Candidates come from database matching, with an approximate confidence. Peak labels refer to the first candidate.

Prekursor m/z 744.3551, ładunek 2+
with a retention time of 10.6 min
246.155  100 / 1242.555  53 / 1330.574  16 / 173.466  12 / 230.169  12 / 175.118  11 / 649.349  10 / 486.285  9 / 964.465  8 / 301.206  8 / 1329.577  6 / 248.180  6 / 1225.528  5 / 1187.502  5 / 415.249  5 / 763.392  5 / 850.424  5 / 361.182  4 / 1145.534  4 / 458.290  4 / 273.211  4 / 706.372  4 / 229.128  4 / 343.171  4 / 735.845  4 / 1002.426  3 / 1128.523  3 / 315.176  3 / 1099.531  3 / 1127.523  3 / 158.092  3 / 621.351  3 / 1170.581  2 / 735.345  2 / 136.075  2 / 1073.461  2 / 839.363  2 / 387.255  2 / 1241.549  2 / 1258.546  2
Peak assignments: y1+ = 175.118 | y2+ = 246.155 | y3+ = 361.182 | y8+ = 839.363 | y9+ = 1002.426 | y10+ = 1073.461 | y11+ = 1187.502 | b1+ = 301.206 | b2+ = 415.249 | b3+ = 486.285 | b4+ = 649.349 | b5+ = 706.372 | b6+ = 763.392 | b7+ = 850.424 | b8+ = 964.465 | b9+ = 1127.523 | b10+ = 1242.555 | y1-NH3+ = 158.092 | y2-NH3+ = 229.128 | y3-H2O+ = 343.171 | b10-NH3+ = 1225.528 | a1+ = 273.211 | a2+ = 387.255 | a3+ = 458.290 | a4+ = 621.351 | a9+ = 1099.531 | parent-H2O++ = 735.345 | parent-NH3++ = 735.845 | imm Y = 136.075 | cleaved tag = 230.169 | b9+ 13C = 1128.523
Proposed peptides: {"[TMT6plex]-ANAYGGSNYN[Deamidated]AR": "99%"}
Mods: a TMT 6/10/11-plex tag on the N-terminus and deamidation on N10 | Molecular formula: C60[13C]4H95N18[15N]O22 | Calculated monoisotopic mass: 1486.7004 Da | Bonds covered: 11 of 11 | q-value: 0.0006 | Protein match: Uncharacterized protein (CTHT_0025970, G0S697) | Species: Chaetomium thermophilum | Order taken from the database: none

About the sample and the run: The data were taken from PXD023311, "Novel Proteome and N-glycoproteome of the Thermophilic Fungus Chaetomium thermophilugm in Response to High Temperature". The sample comes from Thermochaetoides thermophila. Conditions of this sample: strain: CGMCC 3.17990; material: mycelium; medium: CCM medium; time: 3 days growth; temperature: 30, 50 and 55 °C mixed in one TMT set; fraction: 12. The protease here was trypsin. The spectra come from Q Exactive Plus, and fragmentation was by HCD.